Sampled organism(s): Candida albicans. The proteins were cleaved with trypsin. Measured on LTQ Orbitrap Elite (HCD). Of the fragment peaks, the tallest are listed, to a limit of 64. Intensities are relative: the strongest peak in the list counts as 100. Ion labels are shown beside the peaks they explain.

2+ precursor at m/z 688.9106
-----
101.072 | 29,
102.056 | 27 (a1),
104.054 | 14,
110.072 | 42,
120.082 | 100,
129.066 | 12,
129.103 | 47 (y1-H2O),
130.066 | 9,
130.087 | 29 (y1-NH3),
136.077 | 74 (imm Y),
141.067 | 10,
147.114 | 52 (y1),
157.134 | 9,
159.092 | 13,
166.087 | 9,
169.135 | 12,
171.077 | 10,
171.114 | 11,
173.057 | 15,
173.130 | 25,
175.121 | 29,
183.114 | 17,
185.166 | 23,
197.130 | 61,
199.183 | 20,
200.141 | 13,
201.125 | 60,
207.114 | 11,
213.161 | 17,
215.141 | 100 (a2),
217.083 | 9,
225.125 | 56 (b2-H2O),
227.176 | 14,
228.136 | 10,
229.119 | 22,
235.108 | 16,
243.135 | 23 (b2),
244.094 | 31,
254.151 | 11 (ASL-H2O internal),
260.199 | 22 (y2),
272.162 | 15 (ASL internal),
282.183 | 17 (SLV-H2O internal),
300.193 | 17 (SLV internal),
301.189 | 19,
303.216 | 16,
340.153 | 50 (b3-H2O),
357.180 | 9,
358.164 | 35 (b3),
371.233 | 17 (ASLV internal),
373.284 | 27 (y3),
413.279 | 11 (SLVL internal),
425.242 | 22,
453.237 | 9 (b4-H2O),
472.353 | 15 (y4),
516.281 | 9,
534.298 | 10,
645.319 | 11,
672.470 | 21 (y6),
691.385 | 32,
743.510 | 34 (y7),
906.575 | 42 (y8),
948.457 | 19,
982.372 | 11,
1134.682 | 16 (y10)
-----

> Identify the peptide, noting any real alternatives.
ELDIYASLVLIK
Estimated confidence: almost certain

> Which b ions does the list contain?
b2 and b3.